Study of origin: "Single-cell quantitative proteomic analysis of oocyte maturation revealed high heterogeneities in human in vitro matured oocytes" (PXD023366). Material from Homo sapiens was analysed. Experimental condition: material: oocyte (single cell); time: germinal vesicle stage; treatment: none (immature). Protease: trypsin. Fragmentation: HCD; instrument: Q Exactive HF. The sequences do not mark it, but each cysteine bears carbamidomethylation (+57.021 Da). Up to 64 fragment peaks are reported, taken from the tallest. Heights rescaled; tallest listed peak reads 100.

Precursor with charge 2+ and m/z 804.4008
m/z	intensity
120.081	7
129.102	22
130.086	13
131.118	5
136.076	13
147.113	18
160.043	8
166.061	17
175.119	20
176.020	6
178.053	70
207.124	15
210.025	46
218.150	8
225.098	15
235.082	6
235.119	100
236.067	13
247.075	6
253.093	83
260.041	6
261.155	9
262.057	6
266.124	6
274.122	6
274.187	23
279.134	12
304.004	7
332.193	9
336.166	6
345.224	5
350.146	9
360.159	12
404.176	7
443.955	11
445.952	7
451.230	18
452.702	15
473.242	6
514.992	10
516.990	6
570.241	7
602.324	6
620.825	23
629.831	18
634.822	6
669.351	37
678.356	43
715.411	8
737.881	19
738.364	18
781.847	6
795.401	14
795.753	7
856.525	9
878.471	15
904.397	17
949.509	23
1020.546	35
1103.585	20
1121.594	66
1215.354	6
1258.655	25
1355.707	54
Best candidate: DHPHTAAYLQELGR
Certainty: 99%
Modifications: none
Elemental formula: C70H106N22O22
Calculated monoisotopic mass: 1606.7852 Da
Matched intensity: 59%
Backbone bonds with an ion: 10 of 13
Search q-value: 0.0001
Protein: Putative peptidyl-tRNA hydrolase PTRHD1 (PTRHD1, Q6GMV3)
Neutral mass: 1606.787 Da
Order not fixed by the main ion series: D1-H2, Q10-E11, L12-G13
Fragment assignments:
136.076  immonium Y
175.119  y1+
207.124  internal HP-CO
225.098  a2+
235.082  b2-H2O+
235.119  internal HP
253.093  b2+
336.166  internal PHT
345.224  y3+
350.146  b3+
570.241  b5-H2O+
602.324  y5+
620.825  y11-H2O++
629.831  y11++
669.351  y12-H2O++
678.356  y12++
715.411  y6+
737.881  y13-H2O++
795.401  precursor-H2O++
878.471  y7+
949.509  y8+
1020.546  y9+
1103.585  y10-H2O+
1121.594  y10+
1258.655  y11+
1355.707  y12+